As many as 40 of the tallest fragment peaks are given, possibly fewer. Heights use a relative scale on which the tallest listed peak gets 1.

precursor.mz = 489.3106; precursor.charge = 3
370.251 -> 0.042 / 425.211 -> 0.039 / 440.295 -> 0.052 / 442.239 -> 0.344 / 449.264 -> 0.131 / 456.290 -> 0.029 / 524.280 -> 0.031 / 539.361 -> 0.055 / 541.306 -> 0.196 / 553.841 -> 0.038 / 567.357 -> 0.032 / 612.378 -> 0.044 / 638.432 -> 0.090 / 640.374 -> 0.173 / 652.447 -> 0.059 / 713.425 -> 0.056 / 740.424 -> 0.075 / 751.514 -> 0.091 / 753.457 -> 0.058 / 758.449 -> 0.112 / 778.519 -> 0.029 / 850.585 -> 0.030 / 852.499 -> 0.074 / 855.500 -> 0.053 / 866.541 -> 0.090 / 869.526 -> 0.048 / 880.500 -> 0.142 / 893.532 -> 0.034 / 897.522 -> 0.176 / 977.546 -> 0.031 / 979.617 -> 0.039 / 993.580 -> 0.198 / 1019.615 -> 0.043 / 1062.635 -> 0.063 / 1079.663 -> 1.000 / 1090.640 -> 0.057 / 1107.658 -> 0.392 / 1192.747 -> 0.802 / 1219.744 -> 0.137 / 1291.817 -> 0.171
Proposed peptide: GRIDVVTRPLIVK (90%)
Elemental formula: C66H120N20O17
Calculated mass: 1464.9140 Da
Error: -2.8 ppm
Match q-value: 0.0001
Precursor neutral mass: 1464.910 Da
Stretches of unproven order: G1-D4, T7-R8, P9-L10, I11-K13
Matched peaks: b4-NH3 (425.211); b4 (442.239); b8^2+ (449.264); VVTR internal (456.290); b5-NH3 (524.280); b5 (541.306); a6 (612.378); b6 (640.374); a8 (869.526); b8-NH3 (880.500); b8 (897.522); b9-NH3 (977.546); a10 (1079.663); b10-NH3 (1090.640); b10 (1107.658)

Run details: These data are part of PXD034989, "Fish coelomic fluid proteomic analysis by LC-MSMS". The enzyme used for digestion was trypsin. The instrument used was timsTOF Pro.